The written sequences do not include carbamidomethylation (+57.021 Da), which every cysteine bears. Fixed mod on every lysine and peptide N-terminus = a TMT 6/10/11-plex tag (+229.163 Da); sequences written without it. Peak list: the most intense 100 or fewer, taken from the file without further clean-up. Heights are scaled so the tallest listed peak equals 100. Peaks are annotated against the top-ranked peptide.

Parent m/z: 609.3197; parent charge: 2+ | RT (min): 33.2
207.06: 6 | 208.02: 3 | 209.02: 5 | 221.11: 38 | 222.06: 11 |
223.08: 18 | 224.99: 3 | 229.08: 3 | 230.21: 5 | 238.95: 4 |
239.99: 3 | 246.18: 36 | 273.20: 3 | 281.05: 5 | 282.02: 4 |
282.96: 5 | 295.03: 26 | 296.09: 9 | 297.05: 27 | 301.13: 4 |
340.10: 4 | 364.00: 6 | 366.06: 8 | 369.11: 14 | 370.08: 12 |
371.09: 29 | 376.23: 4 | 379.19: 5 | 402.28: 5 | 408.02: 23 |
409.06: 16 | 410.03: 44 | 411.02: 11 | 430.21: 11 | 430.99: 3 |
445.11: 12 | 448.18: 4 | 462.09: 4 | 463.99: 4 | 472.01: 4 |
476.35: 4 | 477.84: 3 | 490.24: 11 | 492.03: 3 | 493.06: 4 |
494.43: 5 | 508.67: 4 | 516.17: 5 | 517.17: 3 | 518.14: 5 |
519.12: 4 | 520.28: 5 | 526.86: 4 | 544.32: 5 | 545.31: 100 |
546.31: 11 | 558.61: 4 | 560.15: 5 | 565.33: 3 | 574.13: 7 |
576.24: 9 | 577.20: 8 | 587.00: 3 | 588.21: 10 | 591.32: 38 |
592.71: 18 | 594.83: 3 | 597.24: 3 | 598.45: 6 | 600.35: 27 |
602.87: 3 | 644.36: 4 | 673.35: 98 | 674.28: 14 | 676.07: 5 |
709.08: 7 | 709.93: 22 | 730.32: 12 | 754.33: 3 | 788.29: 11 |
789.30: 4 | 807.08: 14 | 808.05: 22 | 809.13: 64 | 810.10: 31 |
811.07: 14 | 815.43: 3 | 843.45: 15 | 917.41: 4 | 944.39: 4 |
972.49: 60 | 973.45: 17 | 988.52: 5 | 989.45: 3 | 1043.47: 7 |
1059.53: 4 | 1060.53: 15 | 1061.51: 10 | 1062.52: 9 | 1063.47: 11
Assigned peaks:
mz,ion
246.18,y2
673.35,y7
788.29,y8
917.41,y9
301.13,b1
430.21,b2
730.32,b6
843.45,b7
972.49,b8
1043.47,b9
402.28,a2
815.43,a7
545.31,y5 or b3
600.35,prec-H2O++
674.28,y7 isotope
789.30,y8 isotope
973.45,b8 isotope
Assignment: AEDGAGLEAR (confidence 0.98)
Formula: C47[13C]4H85N14[15N]O19
Precursor mass error: -0.2 ppm
Backbone bonds with an ion: 7 of 9
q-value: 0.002
Neutral mass: 1216.625 Da

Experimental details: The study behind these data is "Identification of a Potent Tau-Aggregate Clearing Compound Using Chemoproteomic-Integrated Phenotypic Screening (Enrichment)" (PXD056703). Biological source: Homo sapiens. Experimental condition: strain: SH-SY5Y; material: cell lysate; extract: streptavidin enrichment of probe-labelled proteins. For digestion, trypsin was used. Acquisition details: instrument Orbitrap Fusion Lumos, fragmentation CID. Fragment tolerance: 0.5 m/z.